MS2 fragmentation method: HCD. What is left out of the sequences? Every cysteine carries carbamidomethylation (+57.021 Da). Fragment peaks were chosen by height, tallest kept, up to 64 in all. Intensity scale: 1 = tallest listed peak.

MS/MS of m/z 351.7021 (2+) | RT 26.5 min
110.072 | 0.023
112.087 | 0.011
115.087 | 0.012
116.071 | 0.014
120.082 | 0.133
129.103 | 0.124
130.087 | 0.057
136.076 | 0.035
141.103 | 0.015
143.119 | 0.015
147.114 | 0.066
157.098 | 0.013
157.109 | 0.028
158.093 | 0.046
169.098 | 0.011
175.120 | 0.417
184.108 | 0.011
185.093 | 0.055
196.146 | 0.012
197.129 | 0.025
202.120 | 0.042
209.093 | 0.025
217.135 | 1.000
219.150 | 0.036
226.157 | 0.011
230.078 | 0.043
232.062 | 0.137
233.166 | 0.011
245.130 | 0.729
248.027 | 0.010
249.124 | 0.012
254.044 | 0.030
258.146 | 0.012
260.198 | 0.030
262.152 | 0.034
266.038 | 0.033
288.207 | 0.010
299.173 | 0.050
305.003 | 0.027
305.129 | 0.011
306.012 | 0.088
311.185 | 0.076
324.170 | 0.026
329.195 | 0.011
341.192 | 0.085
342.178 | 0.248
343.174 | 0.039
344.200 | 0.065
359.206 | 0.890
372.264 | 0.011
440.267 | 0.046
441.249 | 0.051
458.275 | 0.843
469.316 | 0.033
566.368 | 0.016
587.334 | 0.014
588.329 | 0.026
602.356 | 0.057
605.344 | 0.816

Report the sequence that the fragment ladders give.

Precursor m/z 351.7021 at 2+ works out to 701.390 Da neutral mass.

Start at 19.018 (water plus a proton) and follow the y series from the C-terminus:
y1 175.120: +156.102 = R
y2 262.152: +87.032 = S
y3 359.206: +97.054 = P
y4 458.275: +99.069 = V
y5 605.344: +147.069 = F
Mass difference, last y ion to MH+: 97.05 = P

Here is the b series, read from the N-terminus and starting from a proton (1.007):
b2 245.130: +244.123 = tentatively F + P, or L/I + M, order unknown
b3 344.200: +99.070 = V
b4 441.249: +97.049 = P
From the final b ion to the whole peptide (MH+ minus water): 243.14 = tentatively D + K, or R + S, order unknown

The spectrum is assigned to PFVPSR, calculated mass 701.386 Da.

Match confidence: firm
Annotated peaks: 175.120 y1; 262.152 y2; 359.206 y3; 458.275 y4; 605.344 y5; 245.130 b2; 344.200 b3; 441.249 b4; 157.109 y1-18; 158.093 y1-17; 341.192 y3-18; 342.178 y3-17; 440.267 y4-18; 587.334 y5-18; 217.135 a2; 157.098 int PS-28; 185.093 int PS; 197.129 int VP; 112.087 imm R-17; 120.082 imm F